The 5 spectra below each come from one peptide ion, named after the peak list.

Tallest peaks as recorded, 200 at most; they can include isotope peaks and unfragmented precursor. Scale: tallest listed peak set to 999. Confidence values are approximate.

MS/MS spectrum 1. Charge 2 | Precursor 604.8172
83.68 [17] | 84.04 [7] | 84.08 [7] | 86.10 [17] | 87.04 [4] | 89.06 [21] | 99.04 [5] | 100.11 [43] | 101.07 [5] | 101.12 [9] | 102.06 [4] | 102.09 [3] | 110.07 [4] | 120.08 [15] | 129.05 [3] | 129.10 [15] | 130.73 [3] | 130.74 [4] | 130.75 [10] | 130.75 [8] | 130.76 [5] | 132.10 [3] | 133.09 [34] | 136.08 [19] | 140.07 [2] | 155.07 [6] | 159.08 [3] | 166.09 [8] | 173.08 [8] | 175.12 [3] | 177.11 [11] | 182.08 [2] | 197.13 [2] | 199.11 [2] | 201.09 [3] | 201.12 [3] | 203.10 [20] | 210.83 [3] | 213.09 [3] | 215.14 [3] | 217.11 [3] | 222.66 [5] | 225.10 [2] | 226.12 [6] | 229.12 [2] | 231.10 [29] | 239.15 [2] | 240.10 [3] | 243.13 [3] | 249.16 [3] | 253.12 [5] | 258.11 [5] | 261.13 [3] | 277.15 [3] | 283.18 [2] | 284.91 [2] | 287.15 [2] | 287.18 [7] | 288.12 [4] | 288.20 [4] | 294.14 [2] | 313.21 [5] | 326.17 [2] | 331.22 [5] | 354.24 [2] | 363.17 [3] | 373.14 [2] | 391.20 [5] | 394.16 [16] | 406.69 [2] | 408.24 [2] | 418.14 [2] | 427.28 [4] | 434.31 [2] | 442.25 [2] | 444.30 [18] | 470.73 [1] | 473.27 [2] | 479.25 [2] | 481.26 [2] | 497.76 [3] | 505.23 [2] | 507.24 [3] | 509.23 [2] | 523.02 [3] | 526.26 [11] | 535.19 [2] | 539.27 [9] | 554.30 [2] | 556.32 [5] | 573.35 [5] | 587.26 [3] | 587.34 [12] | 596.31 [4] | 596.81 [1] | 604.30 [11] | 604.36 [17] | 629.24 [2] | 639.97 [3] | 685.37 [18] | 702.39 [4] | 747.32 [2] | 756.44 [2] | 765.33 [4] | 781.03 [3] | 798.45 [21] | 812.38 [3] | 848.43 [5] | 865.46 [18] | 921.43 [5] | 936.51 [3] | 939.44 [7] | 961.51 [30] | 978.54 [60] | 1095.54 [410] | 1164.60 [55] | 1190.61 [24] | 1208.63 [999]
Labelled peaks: 132.10 [y1 +I], 288.20 [y2 +R], 444.30 [y3 +R], 573.35 [y4 +E], 287.18 [y4^2], 702.39 [y5 +E], 408.24 [y6^2 +L], 978.54 [y7 +Y], 554.30 [y8^2 +E], 231.10 [b2 +TE], 394.16 [b3 +Y], 507.24 [b4 +L], 765.33 [b6 +EE], 921.43 [b7 +R], 539.27 [b8^2 +R], 427.28 [y3-17], 556.32 [y4-17], 685.37 [y5-17], 798.45 [y6-17], 961.51 [y7-17], 481.26 [y7-17^2], 213.09 [b2-18], 747.32 [b6-18], 203.10 [a2], 479.25 [a4], 596.31 [precursor-17^2], 1208.63 [precursor], 84.04 [imm. E-18], 86.10 [imm. L/I], 102.06 [imm. E], 136.08 [imm. Y], 596.81 [precursor-17^2 13C]
Interpretation: TEYLEERRI
Confidence: 90%
Matched intensity: 58% | Bonds covered: 8 of 8 | Precursor neutral mass: 1207.620 Da

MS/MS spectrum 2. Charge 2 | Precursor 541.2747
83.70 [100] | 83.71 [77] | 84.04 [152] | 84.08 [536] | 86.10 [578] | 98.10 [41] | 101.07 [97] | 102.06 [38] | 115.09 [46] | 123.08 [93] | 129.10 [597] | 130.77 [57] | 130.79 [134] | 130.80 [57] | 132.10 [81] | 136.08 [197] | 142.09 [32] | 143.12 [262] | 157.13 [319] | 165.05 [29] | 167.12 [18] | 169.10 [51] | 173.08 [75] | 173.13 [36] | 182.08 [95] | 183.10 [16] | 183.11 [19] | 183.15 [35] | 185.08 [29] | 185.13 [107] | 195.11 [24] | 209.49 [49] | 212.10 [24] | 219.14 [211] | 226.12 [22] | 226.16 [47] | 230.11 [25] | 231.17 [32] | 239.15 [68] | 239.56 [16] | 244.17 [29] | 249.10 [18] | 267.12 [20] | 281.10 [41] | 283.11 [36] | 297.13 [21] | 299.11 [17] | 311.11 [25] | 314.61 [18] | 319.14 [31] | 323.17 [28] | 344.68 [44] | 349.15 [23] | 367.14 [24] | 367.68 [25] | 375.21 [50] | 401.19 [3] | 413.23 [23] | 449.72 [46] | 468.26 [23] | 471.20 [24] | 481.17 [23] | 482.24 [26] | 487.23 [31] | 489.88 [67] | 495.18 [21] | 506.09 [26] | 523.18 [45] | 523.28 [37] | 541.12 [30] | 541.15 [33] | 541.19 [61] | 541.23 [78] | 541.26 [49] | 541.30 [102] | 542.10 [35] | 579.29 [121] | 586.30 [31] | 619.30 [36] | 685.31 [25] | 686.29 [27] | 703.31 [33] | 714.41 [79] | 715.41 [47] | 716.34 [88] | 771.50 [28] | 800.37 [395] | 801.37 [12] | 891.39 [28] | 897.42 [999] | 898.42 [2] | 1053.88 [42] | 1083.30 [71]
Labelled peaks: 182.08 [y1 +Y], 319.14 [y2 +H], 703.31 [y5 +QQQ], 800.37 [y6 +P], 897.42 [y7 +P], 185.13 [b2 +AL], 686.29 [y5-17], 167.12 [b2-18], 157.13 [a2], 323.17 [int(PPQ)], 482.24 [int(PQQQ)], 579.29 [int(PPQQQ)], 619.30 [int(PQQQH)], 716.34 [int(PPQQQH)], 84.04 [imm. Q-17], 86.10 [imm. L/I], 101.07 [imm. Q], 136.08 [imm. Y], 801.37 [y6 13C], 898.42 [y7 13C]
Interpretation: ALPPQQQHY
Confidence: 99%
Matched intensity: 43% | Bonds covered: 5 of 8 | Precursor neutral mass: 1080.535 Da

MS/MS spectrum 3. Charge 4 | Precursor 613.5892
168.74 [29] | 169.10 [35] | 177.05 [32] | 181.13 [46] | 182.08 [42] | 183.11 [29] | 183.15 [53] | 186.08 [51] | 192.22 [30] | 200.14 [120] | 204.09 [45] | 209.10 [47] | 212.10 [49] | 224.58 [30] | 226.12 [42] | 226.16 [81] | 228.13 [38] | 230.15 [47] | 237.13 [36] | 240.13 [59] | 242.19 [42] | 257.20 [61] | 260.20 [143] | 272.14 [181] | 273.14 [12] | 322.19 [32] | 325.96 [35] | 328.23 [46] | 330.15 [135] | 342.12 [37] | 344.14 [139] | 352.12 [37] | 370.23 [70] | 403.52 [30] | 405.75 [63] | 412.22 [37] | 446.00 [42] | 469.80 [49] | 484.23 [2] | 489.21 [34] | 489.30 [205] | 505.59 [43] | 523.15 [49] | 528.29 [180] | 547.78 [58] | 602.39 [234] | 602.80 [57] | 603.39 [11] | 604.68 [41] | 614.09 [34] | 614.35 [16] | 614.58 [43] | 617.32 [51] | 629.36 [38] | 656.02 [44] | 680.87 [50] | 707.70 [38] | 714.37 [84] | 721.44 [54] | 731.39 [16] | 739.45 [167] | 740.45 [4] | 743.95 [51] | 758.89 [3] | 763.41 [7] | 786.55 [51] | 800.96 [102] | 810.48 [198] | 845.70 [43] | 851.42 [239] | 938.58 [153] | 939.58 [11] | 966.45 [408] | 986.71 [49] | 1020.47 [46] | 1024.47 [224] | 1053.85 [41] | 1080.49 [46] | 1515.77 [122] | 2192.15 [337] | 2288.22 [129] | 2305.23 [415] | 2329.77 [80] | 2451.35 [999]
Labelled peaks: 260.20 [y2 +LK], 489.30 [y5 +GTA], 602.39 [y6 +L], 739.45 [y7 +H], 370.23 [y7^2], 810.48 [y8 +A], 405.75 [y8^2], 938.58 [y9 +K], 469.80 [y9^2], 800.96 [y14^2], 272.14 [b2 +RD], 528.29 [b4 +QK], 714.37 [b5 +W], 851.42 [b6 +H], 966.45 [b7 +D], 547.78 [b8^2 +K], 617.32 [b14^3], 707.70 [b17^3 +LGT], 2192.15 [b18 +A], 731.39 [b18^3], 2305.23 [b19 +L], 242.19 [y2-18], 721.44 [y7-18], 602.80 [b9-18^2], 2288.22 [b19-17], 2451.35 [precursor], 200.14 [int(KA)], 209.10 [int(AH)], 257.20 [int(KK)], 322.19 [int(AHL)], 328.23 [int(KKA)], 273.14 [b2 13C], 603.39 [y6 13C], 740.45 [y7 13C], 939.58 [y9 13C]
Interpretation: RDQKWHDKQYKKAHLGTALK
Confidence: 99%
Matched intensity: 67% | Bonds covered: 14 of 19 | Precursor neutral mass: 2450.328 Da

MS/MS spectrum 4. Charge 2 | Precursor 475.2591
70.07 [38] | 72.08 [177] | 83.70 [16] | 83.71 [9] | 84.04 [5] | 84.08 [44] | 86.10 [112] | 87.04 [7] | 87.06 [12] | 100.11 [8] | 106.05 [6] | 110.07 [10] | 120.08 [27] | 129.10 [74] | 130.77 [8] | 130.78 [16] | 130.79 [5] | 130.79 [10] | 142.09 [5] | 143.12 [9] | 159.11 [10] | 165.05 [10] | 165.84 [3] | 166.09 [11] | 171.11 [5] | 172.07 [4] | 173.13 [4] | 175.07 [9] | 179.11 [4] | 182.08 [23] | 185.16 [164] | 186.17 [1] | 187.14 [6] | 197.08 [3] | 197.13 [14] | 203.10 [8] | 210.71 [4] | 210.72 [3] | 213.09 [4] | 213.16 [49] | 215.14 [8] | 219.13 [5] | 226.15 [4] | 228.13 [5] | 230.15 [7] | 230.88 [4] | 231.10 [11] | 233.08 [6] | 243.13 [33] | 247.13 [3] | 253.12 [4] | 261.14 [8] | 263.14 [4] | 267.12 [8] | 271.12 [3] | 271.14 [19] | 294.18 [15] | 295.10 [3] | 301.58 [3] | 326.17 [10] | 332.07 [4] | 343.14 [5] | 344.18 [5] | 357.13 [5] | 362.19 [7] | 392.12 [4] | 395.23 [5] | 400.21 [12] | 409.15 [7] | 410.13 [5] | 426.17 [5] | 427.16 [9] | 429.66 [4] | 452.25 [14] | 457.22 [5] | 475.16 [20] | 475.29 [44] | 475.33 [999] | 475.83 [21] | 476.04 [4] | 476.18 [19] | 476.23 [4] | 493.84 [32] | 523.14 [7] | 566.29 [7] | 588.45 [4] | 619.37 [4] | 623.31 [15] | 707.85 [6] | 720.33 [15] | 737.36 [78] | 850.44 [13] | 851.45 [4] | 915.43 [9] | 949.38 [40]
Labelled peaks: 166.09 [y1 +F], 294.18 [y2 +K], 395.23 [y3 +T], 452.25 [y4 +G], 566.29 [y5 +N], 623.31 [y6 +G], 737.36 [y7 +N], 850.44 [y8 +L], 213.16 [b2 +VL], 720.33 [y7-17], 185.16 [a2], 172.07 [int(NG)], 228.13 [int(LN)], 230.15 [int(TK)], 343.14 [int(NGNG)], 72.08 [imm. V], 84.08 [imm. K-17], 86.10 [imm. L/I], 87.06 [imm. N], 120.08 [imm. F], 186.17 [a2 13C], 851.45 [y8 13C]
Interpretation: VLNGNGTKF
Confidence: 99%
Matched intensity: 31% | Bonds covered: 8 of 8 | Precursor neutral mass: 948.504 Da

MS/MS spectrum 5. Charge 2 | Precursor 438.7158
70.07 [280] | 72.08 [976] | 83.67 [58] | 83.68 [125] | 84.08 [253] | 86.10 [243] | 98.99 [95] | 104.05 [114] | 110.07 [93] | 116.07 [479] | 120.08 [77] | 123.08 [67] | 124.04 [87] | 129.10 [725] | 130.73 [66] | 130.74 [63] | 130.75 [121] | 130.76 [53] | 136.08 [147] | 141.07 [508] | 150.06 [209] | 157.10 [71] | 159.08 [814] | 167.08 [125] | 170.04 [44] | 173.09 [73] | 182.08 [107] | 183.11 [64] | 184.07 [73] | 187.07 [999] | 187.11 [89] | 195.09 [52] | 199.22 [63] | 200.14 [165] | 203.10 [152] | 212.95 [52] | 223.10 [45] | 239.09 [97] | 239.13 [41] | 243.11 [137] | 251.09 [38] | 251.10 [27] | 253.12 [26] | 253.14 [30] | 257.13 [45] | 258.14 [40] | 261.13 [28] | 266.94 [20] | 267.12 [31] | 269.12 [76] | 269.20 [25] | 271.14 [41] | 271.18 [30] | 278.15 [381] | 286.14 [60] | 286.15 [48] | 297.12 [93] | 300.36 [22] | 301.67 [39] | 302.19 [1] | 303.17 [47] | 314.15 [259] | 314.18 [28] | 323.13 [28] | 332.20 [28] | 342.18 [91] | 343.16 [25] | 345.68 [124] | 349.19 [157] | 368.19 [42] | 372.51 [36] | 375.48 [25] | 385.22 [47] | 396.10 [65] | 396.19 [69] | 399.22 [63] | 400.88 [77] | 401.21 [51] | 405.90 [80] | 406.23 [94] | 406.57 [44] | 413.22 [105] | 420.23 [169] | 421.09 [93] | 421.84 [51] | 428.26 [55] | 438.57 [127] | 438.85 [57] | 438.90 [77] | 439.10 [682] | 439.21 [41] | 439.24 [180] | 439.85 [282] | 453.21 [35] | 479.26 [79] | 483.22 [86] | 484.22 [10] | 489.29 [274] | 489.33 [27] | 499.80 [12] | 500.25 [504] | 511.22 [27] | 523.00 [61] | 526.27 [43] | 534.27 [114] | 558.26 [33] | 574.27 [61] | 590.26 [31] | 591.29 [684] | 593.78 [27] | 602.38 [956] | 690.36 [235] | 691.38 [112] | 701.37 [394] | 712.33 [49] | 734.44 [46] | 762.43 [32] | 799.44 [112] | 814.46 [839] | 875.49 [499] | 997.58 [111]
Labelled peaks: 150.06 [y1 +M], 278.15 [y2 +K], 349.19 [y3 +A], 420.23 [y4 +A], 534.27 [y5 +N], 591.29 [y6 +G], 690.36 [y7 +V], 345.68 [y7^2], 187.07 [b2 +GE], 286.14 [b3 +V], 343.16 [b4 +G], 261.13 [y2-17], 574.27 [y6-17], 511.22 [b6-17], 159.08 [a2], 258.14 [a3], 243.11 [int(GNA)], 257.13 [int(NAA)], 271.14 [int(VGN)], 271.18 [int(AAK)], 314.15 [int(GNAA)], 342.18 [int(VGNA)], 385.22 [int(NAAK)], 72.08 [imm. V], 84.08 [imm. K-17], 104.05 [imm. M]
Interpretation: GEVGNAAKM
Confidence: 99%
Matched intensity: 34% | Bonds covered: 7 of 8 | Precursor neutral mass: 875.417 Da

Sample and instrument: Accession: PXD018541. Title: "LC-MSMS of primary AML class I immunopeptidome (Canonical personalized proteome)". The specimen is from Homo sapiens. The study sought tumor-specific antigens for an anti-leukemia vaccine by deep profiling of MHC class I-presented peptides from primary acute myeloid leukemia samples of 19 patients. Immunopeptidomes were searched against personalized canonical proteomes derived from each patient's RNA sequencing. One patient sample was expanded as a xenograft tumor in immunodeficient mice. No protease was used to prepare these peptides. The data come from Q Exactive HF.